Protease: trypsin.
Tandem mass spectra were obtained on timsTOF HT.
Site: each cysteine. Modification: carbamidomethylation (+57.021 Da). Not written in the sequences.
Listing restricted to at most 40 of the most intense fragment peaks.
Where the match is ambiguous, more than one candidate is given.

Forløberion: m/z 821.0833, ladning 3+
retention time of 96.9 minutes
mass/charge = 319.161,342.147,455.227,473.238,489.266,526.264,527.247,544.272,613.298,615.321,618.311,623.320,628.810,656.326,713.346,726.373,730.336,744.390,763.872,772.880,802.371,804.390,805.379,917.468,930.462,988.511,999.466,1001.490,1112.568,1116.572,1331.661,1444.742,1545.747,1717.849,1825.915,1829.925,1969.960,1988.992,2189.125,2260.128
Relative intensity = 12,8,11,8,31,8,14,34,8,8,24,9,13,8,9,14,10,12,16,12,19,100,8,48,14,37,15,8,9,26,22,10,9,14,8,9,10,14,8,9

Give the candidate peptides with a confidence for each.
1) SNASLASLDASLSGAQALWEGIDGK (0.99)

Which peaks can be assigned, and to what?
319.161  y3
489.266  y5
618.311  y6
804.390  y7
917.468  y8
988.511  y9
1116.572  y10
1331.661  y13
1444.742  y14
1717.849  y17
1988.992  y20
2189.125  y22
2260.128  y23
473.238  b5
544.272  b6
744.390  b8
930.462  b10
342.147  b4-H2O
455.227  b5-H2O
526.264  b6-H2O
527.247  b6-NH3
613.298  b7-H2O
726.373  b8-H2O
999.466  b11-H2O
1112.568  b12-H2O
1825.915  b19-H2O

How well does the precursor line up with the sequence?
Error in ppm: +6.0 (calculated m/z 821.0784).